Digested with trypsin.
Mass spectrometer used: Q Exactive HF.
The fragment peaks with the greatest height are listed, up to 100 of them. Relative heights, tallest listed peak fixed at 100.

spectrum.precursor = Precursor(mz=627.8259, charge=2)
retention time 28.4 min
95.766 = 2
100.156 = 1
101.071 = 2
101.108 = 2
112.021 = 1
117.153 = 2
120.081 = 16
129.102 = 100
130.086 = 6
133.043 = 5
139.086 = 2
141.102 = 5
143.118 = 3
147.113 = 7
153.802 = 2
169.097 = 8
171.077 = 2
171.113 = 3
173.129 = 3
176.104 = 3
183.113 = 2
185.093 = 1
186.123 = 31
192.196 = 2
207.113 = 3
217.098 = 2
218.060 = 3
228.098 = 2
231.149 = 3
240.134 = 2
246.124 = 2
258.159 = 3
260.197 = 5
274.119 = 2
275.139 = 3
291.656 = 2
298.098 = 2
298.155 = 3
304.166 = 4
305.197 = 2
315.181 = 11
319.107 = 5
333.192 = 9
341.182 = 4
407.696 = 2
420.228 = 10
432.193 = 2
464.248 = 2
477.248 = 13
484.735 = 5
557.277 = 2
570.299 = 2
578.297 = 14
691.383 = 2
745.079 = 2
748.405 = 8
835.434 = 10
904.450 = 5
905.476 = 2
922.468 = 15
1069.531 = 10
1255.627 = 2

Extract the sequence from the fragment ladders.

Charge 2+ and m/z 627.8259 put the neutral mass of the precursor at 1253.637 Da.

y series, C-terminal residue first, counted from water plus a proton (19.018):
y1 147.113: +128.095 = K
y2 260.197: +113.084 = L/I
y4 477.248: +217.051 = a gap that fits C(+57.02) + G (order open)
y5 578.297: +101.049 = T
y6 691.383: +113.086 = L/I
y7 748.405: +57.022 = G
y9 922.468: +174.063 = perhaps S + S
y10 1069.531: +147.063 = F
Whole peptide (MH+) minus the last y ion: 185.11 = a gap that fits G + K (order open)

b series, read from the N-terminus, starting from a proton (1.007):
b2 186.123: +185.116 = a gap that fits G + K (order open)
b3 333.192: +147.069 = F
b4 420.228: +87.036 = S
b? 835.434: +415.206 = an unread stretch
The last b ion falls 401.20 short of MH+ minus water, which corresponds to an unread stretch

The complement of y 748.405 lies 87.02 from b 420.228: S
The complement of y 477.248 lies 57.03 from b 835.434: G
The complement of y 260.197 lies 160.02 from b 835.434: C(+57.02)

Partial sequence: <185.116>FSSGLTGC[+57.0215]LK. L is written for L/I.

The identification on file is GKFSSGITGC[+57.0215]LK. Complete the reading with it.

Gap 185.116 -> GK (185.116)
Total: 1253.644 Da calculated, 1253.637 Da from the precursor.

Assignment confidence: fairly confident, 90%
Assignments: {"y1": 147.113, "y2": 260.197, "y4": 477.248, "y5": 578.297, "y6": 691.383, "y7": 748.405, "y9": 922.468, "y10": 1069.531, "b2": 186.123, "b3": 333.192, "b4": 420.228, "b9": 835.434, "y1-H2O": 129.102, "y1-NH3": 130.086, "y9-H2O": 904.450, "b2-NH3": 169.097, "b3-H2O": 315.181, "a3": 305.197, "GI-CO internal": 143.118, "GI internal": 171.113, "GC[+57.0215] internal": 218.060, "TGC[+57.0215] internal": 319.107, "ITGC[+57.0215] internal": 432.193, "immonium K": 101.108, "immonium F": 120.081, "immonium C(cam)": 133.043}